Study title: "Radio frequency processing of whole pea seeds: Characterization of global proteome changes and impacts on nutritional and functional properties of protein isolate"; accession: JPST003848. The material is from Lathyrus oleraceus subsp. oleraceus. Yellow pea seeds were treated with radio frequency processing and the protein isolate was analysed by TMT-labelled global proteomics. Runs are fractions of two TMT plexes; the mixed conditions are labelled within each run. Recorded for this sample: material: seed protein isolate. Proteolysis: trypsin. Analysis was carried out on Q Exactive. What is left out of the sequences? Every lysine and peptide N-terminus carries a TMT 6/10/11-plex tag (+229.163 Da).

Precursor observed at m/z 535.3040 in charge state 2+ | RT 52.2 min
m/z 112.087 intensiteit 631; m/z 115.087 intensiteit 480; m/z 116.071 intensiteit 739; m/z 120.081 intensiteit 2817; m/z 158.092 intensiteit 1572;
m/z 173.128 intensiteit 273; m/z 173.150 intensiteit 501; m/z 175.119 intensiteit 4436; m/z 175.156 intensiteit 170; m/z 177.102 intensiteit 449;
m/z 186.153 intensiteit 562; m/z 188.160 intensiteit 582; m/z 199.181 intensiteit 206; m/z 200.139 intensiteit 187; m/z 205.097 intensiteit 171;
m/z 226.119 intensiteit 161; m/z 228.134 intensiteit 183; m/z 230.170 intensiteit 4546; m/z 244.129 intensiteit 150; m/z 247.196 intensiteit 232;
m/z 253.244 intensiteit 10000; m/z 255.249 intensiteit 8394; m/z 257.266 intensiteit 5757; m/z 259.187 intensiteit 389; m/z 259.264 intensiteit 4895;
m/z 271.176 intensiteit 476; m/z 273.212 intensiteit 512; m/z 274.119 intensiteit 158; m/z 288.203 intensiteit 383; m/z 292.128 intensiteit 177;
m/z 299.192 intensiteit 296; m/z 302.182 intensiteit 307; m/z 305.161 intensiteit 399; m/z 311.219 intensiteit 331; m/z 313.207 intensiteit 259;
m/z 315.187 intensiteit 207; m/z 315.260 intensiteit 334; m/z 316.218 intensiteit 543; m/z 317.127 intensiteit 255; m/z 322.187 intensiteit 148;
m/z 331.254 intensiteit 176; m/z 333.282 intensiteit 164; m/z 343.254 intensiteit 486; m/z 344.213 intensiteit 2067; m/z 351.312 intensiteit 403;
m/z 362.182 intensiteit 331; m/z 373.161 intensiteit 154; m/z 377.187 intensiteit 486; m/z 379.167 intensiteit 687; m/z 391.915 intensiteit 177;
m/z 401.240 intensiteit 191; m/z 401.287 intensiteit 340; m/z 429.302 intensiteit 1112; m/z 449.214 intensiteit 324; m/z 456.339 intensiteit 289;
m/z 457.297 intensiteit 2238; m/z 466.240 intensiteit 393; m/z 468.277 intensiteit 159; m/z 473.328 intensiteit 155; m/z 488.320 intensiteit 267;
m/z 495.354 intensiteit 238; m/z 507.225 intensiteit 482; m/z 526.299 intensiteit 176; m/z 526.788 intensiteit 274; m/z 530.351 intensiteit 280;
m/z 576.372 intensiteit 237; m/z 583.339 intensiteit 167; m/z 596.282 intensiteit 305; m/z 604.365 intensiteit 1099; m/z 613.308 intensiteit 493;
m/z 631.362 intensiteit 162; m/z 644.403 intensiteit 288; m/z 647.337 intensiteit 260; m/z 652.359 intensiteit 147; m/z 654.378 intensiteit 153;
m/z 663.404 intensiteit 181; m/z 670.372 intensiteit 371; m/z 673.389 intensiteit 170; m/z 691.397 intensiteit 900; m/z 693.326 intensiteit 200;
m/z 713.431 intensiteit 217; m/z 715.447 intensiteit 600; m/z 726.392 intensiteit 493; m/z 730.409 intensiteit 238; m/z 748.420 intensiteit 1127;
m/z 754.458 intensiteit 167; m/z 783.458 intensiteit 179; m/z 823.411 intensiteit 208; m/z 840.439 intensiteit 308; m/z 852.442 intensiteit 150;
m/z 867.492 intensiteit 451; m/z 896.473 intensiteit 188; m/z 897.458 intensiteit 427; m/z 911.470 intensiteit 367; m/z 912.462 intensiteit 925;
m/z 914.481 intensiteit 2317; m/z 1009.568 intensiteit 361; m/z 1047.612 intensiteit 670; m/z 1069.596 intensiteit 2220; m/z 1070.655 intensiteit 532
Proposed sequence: NISFGFR
Assignment confidence: 0.50
Other possibilities: NIFSFGR (confidence 0.20); NISFFGR (confidence 0.05)
Peak identities (best match): 230.170: cleaved tag, 175.119: y1, 120.081: F immonium, 457.297: b2, 1069.596: precursor, 344.213: b1, 158.092: y1-NH3, 748.420: b5, 429.302: a2, 691.397: b4, 112.087: R-NH3 immonium, 316.218: a1, 726.392: y6, 613.308: y5, 305.161: y2-NH3, 362.182: y3-NH3, 596.282: y5-NH3, 526.788: precursor-NH3++, 730.409: b5-H2O, 663.404: a4, 292.128: internal-SFG, 526.299: precursor-H2O++, 673.389: b4-H2O, 274.119: internal-SFG-H2O, 322.187: y2